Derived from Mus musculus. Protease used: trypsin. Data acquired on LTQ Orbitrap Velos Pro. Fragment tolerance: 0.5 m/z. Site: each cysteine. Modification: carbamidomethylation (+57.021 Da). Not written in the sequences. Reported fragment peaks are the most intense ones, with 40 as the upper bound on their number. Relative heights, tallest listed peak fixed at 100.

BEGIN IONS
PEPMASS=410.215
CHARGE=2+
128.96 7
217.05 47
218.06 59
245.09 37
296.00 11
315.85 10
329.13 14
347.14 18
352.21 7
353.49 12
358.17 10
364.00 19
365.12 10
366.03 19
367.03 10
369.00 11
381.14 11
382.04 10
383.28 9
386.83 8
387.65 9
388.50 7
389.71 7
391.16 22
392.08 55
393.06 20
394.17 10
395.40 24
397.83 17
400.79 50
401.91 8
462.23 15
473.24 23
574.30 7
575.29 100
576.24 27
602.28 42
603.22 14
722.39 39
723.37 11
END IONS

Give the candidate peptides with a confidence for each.
1. PFIDEAK [95%]

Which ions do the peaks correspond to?
218.06 y2, 347.14 y3, 462.23 y4, 575.29 y5, 722.39 y6, 245.09 b2, 358.17 b3, 473.24 b4, 602.28 b5, 128.96 y1-H2O, 329.13 y3-H2O, 217.05 a2, 574.30 a5, 400.79 p-H2O(2+), 576.24 y5 13C, 603.22 b5 13C, 723.37 y6 13C

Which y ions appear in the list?
y2, y3, y4, y5 and y6.

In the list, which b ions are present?
b2, b3, b4 and b5.

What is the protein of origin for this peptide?
Transcription factor SOX-1 (Sox1, P53783), residues 99 to 105 (not unique: other genes encoding it, 3).